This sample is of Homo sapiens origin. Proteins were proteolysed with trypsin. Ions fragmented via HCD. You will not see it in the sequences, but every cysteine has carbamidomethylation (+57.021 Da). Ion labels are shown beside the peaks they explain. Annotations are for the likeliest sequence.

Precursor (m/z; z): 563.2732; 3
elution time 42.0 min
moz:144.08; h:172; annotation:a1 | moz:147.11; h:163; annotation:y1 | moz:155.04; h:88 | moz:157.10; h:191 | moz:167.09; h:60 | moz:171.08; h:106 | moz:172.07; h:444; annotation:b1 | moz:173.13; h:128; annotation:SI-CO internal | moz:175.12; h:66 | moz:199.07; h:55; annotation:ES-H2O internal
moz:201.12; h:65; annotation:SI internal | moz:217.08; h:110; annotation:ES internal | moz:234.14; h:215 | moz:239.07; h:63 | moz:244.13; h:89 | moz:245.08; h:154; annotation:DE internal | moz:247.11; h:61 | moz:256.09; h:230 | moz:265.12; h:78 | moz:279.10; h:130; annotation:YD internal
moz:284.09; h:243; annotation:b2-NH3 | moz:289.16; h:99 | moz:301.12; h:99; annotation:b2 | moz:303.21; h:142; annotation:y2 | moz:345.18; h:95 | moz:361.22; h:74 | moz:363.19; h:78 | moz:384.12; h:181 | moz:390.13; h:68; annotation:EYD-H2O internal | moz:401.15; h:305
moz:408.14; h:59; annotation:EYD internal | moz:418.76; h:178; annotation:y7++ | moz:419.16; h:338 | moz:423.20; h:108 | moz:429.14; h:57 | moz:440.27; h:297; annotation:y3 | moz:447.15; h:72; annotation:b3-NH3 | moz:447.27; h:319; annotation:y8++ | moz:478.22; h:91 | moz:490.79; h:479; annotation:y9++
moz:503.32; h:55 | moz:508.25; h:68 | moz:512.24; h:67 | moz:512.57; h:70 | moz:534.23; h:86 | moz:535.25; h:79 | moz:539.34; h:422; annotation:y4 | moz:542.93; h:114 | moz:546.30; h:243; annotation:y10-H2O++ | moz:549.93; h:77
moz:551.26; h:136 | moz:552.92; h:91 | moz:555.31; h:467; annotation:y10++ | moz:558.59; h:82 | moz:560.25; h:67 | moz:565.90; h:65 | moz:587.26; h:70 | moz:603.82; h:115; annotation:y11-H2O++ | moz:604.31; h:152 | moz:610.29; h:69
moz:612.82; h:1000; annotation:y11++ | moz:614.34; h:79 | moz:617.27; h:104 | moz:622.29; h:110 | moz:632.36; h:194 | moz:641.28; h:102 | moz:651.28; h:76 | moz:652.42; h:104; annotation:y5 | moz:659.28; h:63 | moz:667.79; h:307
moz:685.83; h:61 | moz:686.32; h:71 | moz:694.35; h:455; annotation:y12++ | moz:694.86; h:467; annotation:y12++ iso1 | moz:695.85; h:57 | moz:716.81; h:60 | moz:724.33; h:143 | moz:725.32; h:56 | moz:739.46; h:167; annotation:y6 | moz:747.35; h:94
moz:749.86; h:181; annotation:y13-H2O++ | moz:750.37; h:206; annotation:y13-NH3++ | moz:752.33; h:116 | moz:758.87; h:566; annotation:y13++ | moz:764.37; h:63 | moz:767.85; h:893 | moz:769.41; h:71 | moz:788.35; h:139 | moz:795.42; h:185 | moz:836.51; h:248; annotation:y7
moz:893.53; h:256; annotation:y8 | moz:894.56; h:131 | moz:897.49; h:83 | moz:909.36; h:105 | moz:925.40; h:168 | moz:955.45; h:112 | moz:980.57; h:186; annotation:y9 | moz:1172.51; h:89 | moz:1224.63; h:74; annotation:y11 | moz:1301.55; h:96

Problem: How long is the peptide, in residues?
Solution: A total of 14 residues.

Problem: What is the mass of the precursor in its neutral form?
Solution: The calculation (m/z − 1.00728) × 3 returns 1686.798 Da.

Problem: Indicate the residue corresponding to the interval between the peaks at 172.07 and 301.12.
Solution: Measured gap 129.05 versus residue mass 129.04: a match to glutamate (E).

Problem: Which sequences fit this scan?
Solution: (carb)-QEYDESGPSIVHRK
Certainty: 99%

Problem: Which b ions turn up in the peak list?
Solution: b1 and b2.

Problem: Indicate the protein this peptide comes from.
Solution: Actin, cytoplasmic 2 (ACTG1, P63261), residues 360 to 373 (shared; other genes: 6).

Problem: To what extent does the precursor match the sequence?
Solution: The error is +1.0 ppm relative to the theoretical m/z of 563.2727.